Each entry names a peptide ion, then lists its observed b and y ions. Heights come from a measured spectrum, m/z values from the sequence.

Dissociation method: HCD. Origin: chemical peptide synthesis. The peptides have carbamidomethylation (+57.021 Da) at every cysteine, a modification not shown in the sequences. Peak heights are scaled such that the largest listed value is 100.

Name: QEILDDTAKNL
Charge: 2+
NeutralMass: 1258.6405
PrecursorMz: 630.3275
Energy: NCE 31
masses: [132.1019,246.1448,258.1085,371.1925,374.2398,445.2769,546.3246,564.7802,599.3035,661.3515,776.3785,889.4625,1002.5466]
heights: [23,41,100,57,70,27,25,18,9,37,89,98,60]
ann: ["y1","y2","b2","b3","y3","y4","y5","b10++","b5","y6","y7","y8","y9"]

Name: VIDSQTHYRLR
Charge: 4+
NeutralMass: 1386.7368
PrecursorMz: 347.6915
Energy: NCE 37
masses: [175.1190,213.1598,222.6557,248.8136,288.2030,304.1874,372.7168,423.2407,444.3041,487.2700,530.7859,588.2994,607.3674,744.4264,845.4741]
heights: [100,7,4,8,36,32,63,60,7,20,77,55,20,11,9]
ann: ["y1","b2","y3++","y5+++","y2","y4++","y5++","y6++","y3","y7++","y8++","y9++","y4","y5","y6"]

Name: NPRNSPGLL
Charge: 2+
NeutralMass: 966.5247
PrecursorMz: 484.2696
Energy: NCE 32
masses: [132.1019,245.1860,285.1432,333.6695,362.1803,368.2041,399.2602,418.7223,427.2481,482.2470,569.2791,723.3533,756.4363,836.4373,853.4890]
heights: [25,8,3,1,10,3,5,5,1,3,18,100,2,29,2]
ann: ["y1","y2","b5++","b6++","b7++","b3","y4","b8++","y8++","b4","b5","b7","y7","b8","y8"]

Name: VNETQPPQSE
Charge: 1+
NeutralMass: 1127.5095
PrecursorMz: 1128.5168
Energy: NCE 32
masses: [214.1186,343.1612,363.1510,460.2038,557.2566]
heights: [1,2,1,10,100]
ann: ["b2","b3","y3","y4","y5"]

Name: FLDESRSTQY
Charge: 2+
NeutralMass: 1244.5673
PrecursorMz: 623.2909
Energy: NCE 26
masses: [182.0812,261.1598,310.1397,376.1867,505.2293,532.7540,549.7567,654.3206,741.3526,748.3624,835.3945,870.3952,936.4421,985.4221,1064.5007,1098.5062]
heights: [9,24,12,9,2,5,2,4,14,4,3,15,12,100,12,11]
ann: ["y1","b2","y2","b3","b4","b9++","y9++","y5","y6","b6","b7","y7","b8","y8","b9","y9"]

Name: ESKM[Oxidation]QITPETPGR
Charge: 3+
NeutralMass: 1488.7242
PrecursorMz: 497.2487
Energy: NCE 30
masses: [175.1190,328.6718,329.1932,345.1768,367.1811,379.1956,417.7049,430.2408,559.2834,620.2708,656.3362,733.3549,757.3839,834.4026]
heights: [4,29,8,2,1,4,2,20,11,5,100,3,13,2]
ann: ["y1","y6++","y3","b3","b6++","y7++","b7++","y4","y5","b5","y6","b6","y7","b7"]

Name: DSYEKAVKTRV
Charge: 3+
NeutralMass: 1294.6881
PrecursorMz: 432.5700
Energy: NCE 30
masses: [203.0663,252.1686,274.1874,301.7029,337.2214,375.2350,401.2689,465.7902,495.1722,503.3300,547.3218,590.8379,602.3984,673.4355,694.3043,801.5305]
heights: [16,4,1,3,5,19,30,41,2,25,100,25,10,15,5,4]
ann: ["b2","y4++","y2","y5++","y6++","y3","y7++","y8++","b4","y4","y9++","y10++","y5","y6","b6","y7"]

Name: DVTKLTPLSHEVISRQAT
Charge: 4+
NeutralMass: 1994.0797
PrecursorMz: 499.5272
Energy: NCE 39
masses: [120.0655,215.1026,316.1503,446.5772,475.2623,520.7778,557.3293,562.2944,564.2938,611.3273,620.8359,658.3770,660.8615,669.3622,675.3784,719.8860,774.4468,903.4894,938.5180,955.5459,1040.5483,1127.5803,1240.6644,1337.7172]
heights: [54,49,12,4,23,46,33,100,62,11,13,22,11,61,84,16,92,90,6,6,21,32,8,5]
ann: ["y1","b2","b3","y12+++","y4","y9++","b5","y5","y10++","b11++","y11++","b6","b12++","y12++","y6","y13++","y7","y8","b17++","b9","y9","y10","y11","y12"]

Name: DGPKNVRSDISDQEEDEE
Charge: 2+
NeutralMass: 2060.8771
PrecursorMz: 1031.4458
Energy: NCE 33
masses: [148.0604,173.0557,270.1085,277.1030,392.1300,398.2034,485.2411,512.2463,521.1725,541.7831,585.2991,611.3148,642.8126,650.2151,706.8419,767.4158,771.3632,835.8845,854.4479,893.3979,945.4216,957.9193,969.4749,973.9323,1082.5588,1169.5909,1284.6179,1412.6764,1451.5769,1541.7190,1550.6453,1664.6882,1670.7616,1792.7832]
heights: [25,3,12,15,15,9,39,19,8,10,63,15,100,6,54,16,58,76,43,67,6,17,84,29,29,51,76,20,10,16,8,16,11,2]
ann: ["y1","b2","b3","y2","y3","b4","b9++","b5","y4","b10++","b11++","b6","b12++","y5","b13++","b7","b14++","b15++","b8","b16++","y16++","b17++","b9","y17++","b10","b11","b12","b13","y12","b14","y13","y14","b15","y15"]